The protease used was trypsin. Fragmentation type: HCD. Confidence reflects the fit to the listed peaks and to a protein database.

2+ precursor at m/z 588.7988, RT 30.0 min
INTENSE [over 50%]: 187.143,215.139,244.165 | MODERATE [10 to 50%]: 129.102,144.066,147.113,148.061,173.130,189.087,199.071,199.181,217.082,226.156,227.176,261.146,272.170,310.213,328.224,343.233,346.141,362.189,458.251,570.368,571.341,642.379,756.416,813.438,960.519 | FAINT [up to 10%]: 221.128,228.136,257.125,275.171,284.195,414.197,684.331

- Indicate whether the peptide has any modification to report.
  Nope.

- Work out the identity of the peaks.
  y(1) (147.11) | y(2) (244.17) | y(3) (343.23) | y(5) (571.34) | y(6) (642.38) | y(7) (756.42) | y(8) (813.44) | y(9) (960.52) | b(2) (217.08) | y(1)-H2O (129.10) | y(2)-H2O (226.16) | b(2)-H2O (199.07) | b(3)-H2O (346.14) | a(2) (189.09) | NALD internal (414.20)

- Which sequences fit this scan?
  DTFGNALDVPK
Posterior probability: 0.99

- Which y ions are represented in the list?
  y1, y2, y3, y5, y6, y7, y8 and y9.